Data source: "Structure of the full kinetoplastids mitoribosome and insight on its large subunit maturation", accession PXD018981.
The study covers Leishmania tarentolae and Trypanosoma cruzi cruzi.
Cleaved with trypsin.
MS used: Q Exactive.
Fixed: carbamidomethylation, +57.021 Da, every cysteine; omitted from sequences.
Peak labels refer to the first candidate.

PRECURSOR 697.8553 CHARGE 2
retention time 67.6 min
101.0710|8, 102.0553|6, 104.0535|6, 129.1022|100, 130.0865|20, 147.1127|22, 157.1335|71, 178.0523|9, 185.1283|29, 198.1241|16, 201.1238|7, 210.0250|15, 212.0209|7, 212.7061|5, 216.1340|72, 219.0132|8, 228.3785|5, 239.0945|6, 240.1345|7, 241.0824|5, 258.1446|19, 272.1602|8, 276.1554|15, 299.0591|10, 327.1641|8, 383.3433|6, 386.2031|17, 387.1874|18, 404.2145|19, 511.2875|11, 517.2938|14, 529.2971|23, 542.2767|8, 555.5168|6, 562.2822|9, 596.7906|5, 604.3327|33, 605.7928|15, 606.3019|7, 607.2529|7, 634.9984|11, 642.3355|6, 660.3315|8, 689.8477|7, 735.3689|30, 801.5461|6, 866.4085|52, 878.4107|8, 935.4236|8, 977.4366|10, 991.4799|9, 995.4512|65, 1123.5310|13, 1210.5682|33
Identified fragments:
y1: 147.11
y2: 276.16
y3: 404.21
y4: 517.29
y5: 604.33
y6: 735.37
y7: 866.41
y8: 995.45
y9 2+: 562.28
y10: 1210.57
y10 2+: 605.79
b2: 185.13
b3: 272.16
b5: 529.30
b6: 660.33
b8: 878.41
y1-H2O: 129.10
y1-NH3: 130.09
y2-H2O: 258.14
y3-H2O: 386.20
y3-NH3: 387.19
y8-H2O: 977.44
y10-H2O 2+: 596.79
b5-H2O: 511.29
a2: 157.13
SK-H2O internal: 198.12
LS internal: 201.12
SK internal: 216.13
imm(Q): 101.07
imm(E): 102.06
imm(M): 104.05
Proposed peptide: ALSKEMMSIQEK (0.99)
Monoisotopic mass: 1393.6945 Da | Share of listed intensity explained: 81% | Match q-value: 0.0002 | Measured neutral mass: 1393.696 Da | Residues whose order the peaks leave open: A1-L2